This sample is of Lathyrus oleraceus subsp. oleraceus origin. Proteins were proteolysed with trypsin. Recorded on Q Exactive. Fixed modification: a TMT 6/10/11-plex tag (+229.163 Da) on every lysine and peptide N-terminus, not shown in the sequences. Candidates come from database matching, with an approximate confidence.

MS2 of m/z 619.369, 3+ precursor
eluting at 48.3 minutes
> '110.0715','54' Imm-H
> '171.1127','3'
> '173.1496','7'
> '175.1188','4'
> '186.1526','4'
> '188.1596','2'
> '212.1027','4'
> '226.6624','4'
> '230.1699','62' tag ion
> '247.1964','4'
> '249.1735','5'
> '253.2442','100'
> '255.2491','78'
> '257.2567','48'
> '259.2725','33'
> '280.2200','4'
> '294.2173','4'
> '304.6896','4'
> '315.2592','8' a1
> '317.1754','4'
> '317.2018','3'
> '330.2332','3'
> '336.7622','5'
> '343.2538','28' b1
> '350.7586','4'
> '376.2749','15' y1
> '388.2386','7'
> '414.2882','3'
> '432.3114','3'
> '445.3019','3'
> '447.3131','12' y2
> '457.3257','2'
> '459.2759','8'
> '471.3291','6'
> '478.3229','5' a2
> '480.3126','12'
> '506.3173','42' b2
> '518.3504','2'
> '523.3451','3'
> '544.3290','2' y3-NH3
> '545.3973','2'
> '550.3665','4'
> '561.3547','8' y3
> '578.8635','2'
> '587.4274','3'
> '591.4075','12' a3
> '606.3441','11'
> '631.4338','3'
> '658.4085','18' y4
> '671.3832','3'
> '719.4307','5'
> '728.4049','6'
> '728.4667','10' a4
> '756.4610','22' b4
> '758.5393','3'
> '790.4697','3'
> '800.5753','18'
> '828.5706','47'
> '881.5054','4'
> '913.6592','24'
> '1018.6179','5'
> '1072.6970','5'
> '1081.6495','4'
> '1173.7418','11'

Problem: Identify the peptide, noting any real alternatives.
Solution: LYLHIGGNTPNAK
P(correct): 0.90
Close rivals: n/a

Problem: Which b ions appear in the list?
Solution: b1, b2 and b4.

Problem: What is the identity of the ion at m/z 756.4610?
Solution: m/z 756.4610 corresponds to b4, i.e. the first 4 residues (LYLH), charge 1+.

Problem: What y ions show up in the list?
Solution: y1, y2, y3 and y4.